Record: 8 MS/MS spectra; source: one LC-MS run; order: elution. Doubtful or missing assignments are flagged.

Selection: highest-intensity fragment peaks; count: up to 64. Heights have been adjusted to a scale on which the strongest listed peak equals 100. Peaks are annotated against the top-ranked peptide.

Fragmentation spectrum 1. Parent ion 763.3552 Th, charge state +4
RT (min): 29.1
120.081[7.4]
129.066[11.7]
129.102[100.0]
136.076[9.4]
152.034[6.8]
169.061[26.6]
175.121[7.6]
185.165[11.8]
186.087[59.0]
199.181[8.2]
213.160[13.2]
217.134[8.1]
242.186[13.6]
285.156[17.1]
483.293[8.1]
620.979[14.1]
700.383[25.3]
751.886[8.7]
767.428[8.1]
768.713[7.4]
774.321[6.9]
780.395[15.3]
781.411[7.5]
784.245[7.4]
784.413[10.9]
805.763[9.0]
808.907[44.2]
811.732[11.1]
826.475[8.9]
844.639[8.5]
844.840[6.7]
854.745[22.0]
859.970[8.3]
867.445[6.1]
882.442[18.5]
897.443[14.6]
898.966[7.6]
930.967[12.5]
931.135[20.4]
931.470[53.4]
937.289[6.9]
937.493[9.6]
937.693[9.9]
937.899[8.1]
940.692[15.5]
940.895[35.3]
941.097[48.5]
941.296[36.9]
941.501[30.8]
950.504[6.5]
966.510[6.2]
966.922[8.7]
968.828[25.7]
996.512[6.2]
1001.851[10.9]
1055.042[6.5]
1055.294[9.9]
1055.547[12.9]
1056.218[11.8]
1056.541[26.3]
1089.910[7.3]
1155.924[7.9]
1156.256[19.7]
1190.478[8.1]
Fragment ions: 120.081 immonium F, 175.121 y1, 620.979 y19+++, 700.383 y6, 751.886 y15++, 774.321 b9, 780.395 y16++, 808.907 y17++, 882.442 y18++, 930.967 y19++, 1190.478 b13
Possible sequences: {"TTVGDGGGEVSDDPFGGGGESSSGLKPMPSIR": 0.75, "TTVGDGGGDVSEDPFGGGGESSSGLKPMPSIR": 0.15}
More than one sequence is compatible with the scan.

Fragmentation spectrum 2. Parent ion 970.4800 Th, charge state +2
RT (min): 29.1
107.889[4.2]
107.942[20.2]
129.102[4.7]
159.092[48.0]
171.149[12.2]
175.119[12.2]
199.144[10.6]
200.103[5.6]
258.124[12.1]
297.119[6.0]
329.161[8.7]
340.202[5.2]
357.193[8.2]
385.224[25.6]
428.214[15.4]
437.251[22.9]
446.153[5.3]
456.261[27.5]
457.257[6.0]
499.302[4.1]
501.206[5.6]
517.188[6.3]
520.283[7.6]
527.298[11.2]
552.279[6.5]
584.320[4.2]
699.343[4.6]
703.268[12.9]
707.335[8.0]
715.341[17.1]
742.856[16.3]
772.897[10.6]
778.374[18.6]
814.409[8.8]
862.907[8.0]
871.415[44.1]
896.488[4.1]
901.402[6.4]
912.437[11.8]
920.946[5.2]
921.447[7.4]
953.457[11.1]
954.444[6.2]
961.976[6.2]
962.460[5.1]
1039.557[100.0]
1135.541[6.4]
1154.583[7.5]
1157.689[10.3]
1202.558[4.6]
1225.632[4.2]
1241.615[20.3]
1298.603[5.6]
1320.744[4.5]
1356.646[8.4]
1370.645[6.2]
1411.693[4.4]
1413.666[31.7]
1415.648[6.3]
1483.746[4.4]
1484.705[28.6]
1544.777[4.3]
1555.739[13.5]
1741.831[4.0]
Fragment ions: 159.092 immonium W, 171.149 a2, 175.119 y1, 199.144 b2, 200.103 AAG internal, 258.124 WA internal, 329.161 WAA internal, 357.193 VWA internal, 385.224 b3, 428.214 SDPK internal, 437.251 y3, 456.261 b4, 499.302 a5, 520.283 y8++, 527.298 b5, 552.279 y4, 584.320 b6, 699.343 b7, 707.335 y12++, 715.341 y5, 742.856 y13++, 778.374 y14++, 814.409 y6, 862.907 y15-NH3++, 871.415 y15++, 901.402 b9, 912.437 y16-NH3++, 920.946 y16++, 921.447 y16++ iso1, 961.976 p-NH3++, 1039.557 y8, 1154.583 y9, 1225.632 b12, 1241.615 y10, 1356.646 y11, 1413.666 y12, 1484.705 y13, 1555.739 y14, 1741.831 y15
Possible sequences: {"VVWAAGDSDPKVYDYVR": 0.99}
Explained intensity: 79%
Backbone bonds with an ion: 14 of 16

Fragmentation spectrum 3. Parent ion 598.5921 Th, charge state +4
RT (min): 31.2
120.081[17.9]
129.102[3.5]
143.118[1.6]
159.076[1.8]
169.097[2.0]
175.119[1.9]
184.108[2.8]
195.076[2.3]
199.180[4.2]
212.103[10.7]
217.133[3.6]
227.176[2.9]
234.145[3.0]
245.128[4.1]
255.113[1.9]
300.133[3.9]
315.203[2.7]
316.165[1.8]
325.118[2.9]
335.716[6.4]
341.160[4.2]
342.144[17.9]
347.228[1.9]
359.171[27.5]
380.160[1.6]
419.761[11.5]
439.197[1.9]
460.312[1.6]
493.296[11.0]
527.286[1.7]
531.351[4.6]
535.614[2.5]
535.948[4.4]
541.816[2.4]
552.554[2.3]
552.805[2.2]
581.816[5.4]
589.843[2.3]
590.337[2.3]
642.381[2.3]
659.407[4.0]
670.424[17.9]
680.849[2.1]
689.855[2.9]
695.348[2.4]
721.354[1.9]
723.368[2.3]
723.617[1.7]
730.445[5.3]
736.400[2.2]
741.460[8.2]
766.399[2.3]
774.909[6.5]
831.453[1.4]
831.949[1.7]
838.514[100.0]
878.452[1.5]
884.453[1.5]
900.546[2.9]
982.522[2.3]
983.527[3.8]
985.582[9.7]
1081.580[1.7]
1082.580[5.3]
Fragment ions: 129.102 y1-H2O, 199.180 a2, 227.176 b2, 234.145 y2, 347.228 y3, 460.312 y4, 531.351 y5, 642.381 y6-NH3, 659.407 y6, 680.849 b13-H2O++, 689.855 b13++, 730.445 y7, 766.399 b15-NH3++, 774.909 b15++, 831.453 b16++, 831.949 b16++ iso1, 900.546 y9
Possible sequences: {"ILSDGKQGHLNQSLGLAQALISK": 0.90}
Explained intensity: 14%
Backbone bonds with an ion: 10 of 22

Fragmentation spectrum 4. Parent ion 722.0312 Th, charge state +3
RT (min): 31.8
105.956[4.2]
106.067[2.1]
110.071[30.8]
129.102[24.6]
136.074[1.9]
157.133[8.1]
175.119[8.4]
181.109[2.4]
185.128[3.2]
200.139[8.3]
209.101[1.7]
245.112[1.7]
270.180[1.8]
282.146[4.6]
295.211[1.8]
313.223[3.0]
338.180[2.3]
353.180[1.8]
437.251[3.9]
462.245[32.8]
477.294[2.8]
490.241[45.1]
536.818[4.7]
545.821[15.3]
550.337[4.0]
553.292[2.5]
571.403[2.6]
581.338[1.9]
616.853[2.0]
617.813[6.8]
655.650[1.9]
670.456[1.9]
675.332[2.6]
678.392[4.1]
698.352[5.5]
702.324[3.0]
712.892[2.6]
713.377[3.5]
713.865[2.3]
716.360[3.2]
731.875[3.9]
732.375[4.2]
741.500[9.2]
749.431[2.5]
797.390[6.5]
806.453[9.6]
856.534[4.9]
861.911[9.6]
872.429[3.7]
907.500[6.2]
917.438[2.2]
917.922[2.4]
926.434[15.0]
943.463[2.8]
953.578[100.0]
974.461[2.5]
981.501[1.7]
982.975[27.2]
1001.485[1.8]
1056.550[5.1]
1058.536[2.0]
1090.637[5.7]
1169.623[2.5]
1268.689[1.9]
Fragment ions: 175.119 y1, 200.139 b2, 295.211 b3-H2O, 313.223 b3, 553.292 y9++, 617.813 y10++, 655.650 y16+++, 675.332 y11++, 698.352 y17+++, 716.360 p-NH3+++, 731.875 y12++, 732.375 y12++ iso1, 797.390 y13++, 861.911 y14++, 917.922 y15-NH3++, 926.434 y15++, 943.463 b16-NH3++, 974.461 y16-NH3++, 982.975 y16++
Possible sequences: {"AKLEEMLDEAKDRMEISR": 0.99}
Explained intensity: 24%
Backbone bonds with an ion: 10 of 17
Looks chimeric with: AIDTLKLEGDEATGAQIVYR (3+, m/z 721.71): 185.128 b2, 338.180 y2, 437.251 y3, 550.337 y4, 678.392 y5, 749.431 y6, 806.453 y7, 907.500 y8

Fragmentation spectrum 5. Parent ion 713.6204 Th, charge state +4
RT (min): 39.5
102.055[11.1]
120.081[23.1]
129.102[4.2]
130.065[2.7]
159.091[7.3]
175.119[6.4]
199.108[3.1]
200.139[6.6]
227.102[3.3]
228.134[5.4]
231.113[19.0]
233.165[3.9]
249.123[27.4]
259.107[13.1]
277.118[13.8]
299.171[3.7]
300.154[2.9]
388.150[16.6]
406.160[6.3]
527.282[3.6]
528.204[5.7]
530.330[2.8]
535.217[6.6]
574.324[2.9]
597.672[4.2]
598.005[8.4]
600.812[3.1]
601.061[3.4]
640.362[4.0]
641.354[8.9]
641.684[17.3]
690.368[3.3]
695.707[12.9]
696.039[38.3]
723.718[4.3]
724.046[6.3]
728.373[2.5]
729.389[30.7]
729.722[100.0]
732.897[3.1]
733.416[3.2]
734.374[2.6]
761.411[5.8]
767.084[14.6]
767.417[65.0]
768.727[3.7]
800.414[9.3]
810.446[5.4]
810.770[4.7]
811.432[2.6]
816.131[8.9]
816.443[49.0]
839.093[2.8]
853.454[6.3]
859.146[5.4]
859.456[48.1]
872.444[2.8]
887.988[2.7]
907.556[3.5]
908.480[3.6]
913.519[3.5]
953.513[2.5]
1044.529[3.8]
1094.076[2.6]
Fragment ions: 102.055 a1, 120.081 immonium F, 175.119 y1, 249.123 a2, 259.107 b2-H2O, 277.118 b2, 388.150 b3-H2O, 406.160 b3, 530.330 y4, 535.217 b4-H2O, 597.672 y15+++, 598.005 y15+++ iso1, 641.354 y16+++, 641.684 y16+++ iso1, 695.707 y17+++, 729.389 y18+++, 767.084 y19+++
Possible sequences: {"EFEFLTYMATHPNRVITRDELLR": 0.90}
Explained intensity: 31%
Backbone bonds with an ion: 9 of 22

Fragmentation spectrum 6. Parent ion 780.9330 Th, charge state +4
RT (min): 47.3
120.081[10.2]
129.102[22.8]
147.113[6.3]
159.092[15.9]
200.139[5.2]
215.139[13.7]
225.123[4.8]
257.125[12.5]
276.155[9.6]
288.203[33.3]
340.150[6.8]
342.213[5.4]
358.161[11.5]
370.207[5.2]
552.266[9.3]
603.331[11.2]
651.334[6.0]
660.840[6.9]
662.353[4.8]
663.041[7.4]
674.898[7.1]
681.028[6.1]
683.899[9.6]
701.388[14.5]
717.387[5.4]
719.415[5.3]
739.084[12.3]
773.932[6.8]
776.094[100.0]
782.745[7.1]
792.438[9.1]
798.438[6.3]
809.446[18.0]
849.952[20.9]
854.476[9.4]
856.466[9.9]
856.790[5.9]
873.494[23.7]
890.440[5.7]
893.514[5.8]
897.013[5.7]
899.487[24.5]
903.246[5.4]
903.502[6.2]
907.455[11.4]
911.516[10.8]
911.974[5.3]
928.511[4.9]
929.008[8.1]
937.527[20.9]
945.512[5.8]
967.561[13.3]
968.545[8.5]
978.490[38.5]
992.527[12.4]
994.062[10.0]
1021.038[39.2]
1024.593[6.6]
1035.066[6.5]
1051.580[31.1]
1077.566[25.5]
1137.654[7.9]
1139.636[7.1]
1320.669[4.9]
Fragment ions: 120.081 immonium F, 159.092 immonium W, 257.125 b3, 288.203 y2, 342.213 a4, 370.207 b4, 681.028 y18+++, 792.438 y14++, 849.952 y15++, 854.476 b9, 899.487 y16++, 967.561 b10, 992.527 y17++, 1021.038 y18++
Possible sequences: {"AANIGKPTTLIGWVDSVRDHGGVIFIDLR": 0.90}
Explained intensity: 27%
Backbone bonds with an ion: 10 of 28

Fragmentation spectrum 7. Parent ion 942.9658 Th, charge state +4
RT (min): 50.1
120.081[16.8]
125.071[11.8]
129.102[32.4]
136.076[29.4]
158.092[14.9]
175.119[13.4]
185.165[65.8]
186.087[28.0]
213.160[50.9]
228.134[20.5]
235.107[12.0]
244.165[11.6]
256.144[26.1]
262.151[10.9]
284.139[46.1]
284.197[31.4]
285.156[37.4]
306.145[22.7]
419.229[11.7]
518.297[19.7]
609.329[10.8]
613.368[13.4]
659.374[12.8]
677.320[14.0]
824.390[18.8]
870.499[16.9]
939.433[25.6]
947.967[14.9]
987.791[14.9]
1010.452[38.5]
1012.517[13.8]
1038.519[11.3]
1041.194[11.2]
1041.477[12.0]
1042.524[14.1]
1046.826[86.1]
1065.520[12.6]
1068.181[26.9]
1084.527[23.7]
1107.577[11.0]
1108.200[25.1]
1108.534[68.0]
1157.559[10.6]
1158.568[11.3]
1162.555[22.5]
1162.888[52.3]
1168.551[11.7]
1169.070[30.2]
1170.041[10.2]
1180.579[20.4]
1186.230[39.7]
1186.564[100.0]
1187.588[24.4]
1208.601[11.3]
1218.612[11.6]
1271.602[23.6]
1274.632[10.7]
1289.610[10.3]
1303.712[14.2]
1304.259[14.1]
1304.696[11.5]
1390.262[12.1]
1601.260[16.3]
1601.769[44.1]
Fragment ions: 136.076 immonium Y, 158.092 a2, 175.119 y1, 186.087 b2, 285.156 b3, 947.967 y17++, 1601.260 y29++, 1601.769 y29++ iso1
Possible sequences: {"NAVPWPDILADYSLMSTPGKGWSAAWQSYSGEKR": 0.60}

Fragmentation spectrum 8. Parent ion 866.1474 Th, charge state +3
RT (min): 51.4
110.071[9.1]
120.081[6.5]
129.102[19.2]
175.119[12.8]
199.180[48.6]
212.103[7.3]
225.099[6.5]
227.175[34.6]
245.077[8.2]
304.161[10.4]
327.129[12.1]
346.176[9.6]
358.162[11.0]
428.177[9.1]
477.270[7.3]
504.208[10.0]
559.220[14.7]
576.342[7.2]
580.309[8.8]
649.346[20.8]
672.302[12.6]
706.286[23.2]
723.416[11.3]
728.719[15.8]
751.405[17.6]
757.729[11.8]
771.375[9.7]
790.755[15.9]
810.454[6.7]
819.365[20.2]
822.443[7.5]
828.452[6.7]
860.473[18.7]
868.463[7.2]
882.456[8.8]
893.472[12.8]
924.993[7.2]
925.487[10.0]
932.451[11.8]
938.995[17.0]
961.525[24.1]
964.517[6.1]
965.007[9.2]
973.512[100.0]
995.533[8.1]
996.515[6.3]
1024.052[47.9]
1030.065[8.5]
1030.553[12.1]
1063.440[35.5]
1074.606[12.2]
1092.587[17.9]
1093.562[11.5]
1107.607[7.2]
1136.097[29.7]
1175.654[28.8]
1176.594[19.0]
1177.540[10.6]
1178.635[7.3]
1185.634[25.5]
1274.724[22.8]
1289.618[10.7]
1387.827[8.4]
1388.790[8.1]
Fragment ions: 110.071 immonium H, 120.081 immonium F, 175.119 y1, 199.180 a2, 227.175 b2, 304.161 y2, 751.405 y12++, 757.729 y19+++, 790.755 y20+++, 828.452 y21+++, 860.473 p-NH3+++, 882.456 y14++, 938.995 y15++, 995.533 y16++, 1024.052 y17++, 1092.587 y18++, 1136.097 y19++, 1185.634 y20++
Possible sequences: {"IIVSHGILFDFLREELALPEER": 0.90}
Explained intensity: 35%
Backbone bonds with an ion: 11 of 21
Looks chimeric with: IIPFSGDMAIEDLIPNDTMIVTITHSGYIKR (4+, m/z 865.95): 723.416 y6, 932.451 b9, 961.525 y8, 1074.606 y9, 1175.654 y10, 1274.724 y11, 1289.618 b12

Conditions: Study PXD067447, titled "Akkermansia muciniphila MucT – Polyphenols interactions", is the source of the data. In terms of species, the sample is from Akkermansia muciniphila ATCC BAA-835. Sample details: strain: MucT (ATCC BAA-835); material: cells; medium: basal medium; treatment: vehicle control; time: 21 h. Protease used: trypsin. MS2 spectra: HCD, acquired on Orbitrap Exploris 480.